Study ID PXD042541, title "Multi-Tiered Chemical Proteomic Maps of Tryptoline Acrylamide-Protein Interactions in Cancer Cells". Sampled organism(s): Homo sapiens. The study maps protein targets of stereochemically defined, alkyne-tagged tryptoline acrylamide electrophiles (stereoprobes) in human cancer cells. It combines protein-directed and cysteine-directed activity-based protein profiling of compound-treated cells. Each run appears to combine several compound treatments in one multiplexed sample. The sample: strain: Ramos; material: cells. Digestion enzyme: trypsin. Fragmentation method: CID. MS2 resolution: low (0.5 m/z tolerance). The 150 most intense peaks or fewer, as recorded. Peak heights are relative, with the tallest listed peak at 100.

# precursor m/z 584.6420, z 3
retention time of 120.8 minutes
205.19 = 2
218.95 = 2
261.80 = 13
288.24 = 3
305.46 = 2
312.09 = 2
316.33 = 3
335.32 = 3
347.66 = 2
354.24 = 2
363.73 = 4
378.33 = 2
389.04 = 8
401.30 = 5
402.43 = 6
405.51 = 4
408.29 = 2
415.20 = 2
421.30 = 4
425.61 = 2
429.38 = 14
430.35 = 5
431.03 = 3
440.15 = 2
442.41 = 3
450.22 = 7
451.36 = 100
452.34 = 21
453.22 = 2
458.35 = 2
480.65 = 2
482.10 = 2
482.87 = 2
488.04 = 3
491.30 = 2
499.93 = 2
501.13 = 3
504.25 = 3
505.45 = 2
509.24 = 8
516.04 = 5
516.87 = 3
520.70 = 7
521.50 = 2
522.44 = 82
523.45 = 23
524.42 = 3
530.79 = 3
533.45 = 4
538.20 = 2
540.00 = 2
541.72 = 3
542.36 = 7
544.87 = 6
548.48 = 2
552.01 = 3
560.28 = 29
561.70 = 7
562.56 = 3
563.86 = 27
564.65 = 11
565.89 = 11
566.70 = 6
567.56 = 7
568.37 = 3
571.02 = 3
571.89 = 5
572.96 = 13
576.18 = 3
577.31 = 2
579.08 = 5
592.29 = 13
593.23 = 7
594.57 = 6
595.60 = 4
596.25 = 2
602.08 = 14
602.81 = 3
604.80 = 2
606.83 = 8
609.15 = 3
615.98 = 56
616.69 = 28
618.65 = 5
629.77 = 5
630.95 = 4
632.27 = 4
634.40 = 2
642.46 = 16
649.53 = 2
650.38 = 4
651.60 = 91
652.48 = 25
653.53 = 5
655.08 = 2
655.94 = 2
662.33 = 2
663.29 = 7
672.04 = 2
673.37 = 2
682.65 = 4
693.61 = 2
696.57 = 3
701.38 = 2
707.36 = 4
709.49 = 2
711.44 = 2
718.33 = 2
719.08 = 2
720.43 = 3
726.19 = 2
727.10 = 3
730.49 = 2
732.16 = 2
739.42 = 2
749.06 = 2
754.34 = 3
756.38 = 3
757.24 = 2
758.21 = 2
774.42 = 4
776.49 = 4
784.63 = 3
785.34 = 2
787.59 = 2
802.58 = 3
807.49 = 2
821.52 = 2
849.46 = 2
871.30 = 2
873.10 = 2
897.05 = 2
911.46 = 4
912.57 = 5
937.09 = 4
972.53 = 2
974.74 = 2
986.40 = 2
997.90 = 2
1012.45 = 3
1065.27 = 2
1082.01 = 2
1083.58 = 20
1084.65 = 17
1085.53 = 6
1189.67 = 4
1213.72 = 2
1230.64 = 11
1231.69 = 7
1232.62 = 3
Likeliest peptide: MLAIYDGFDGFAK(tmtpro)
Posterior probability: 99%
Runners-up: none close
Modified residues: a TMTpro tag on K13
Molecular formula: C76[13C]7H123N15[15N]2O22S
Calculated monoisotopic mass: 1750.8925 Da
Precursor mass error: +6.7 ppm
Intensity explained: 46%
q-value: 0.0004
From protein: ATP-dependent 6-phosphofructokinase, platelet type (PFKP, Q01813)
Residues: 443-455
Species: Homo sapiens
Order taken from the database: M1-A3, G7-F8, D9-G10
Peak identities:
ion	m/z
y1	451.36
y2	522.44
y2++	261.80
b3	316.33
b4	429.38
b5	592.29
b6	707.36
b8	911.46
b10	1083.58
b11	1230.64
b11++	615.98
b12++	651.60
b11-H2O++	606.83
b12-H2O++	642.46
a3	288.24
b4 13C	430.35
y1 13C	452.34
b10 13C	1084.65
b11 13C	1231.69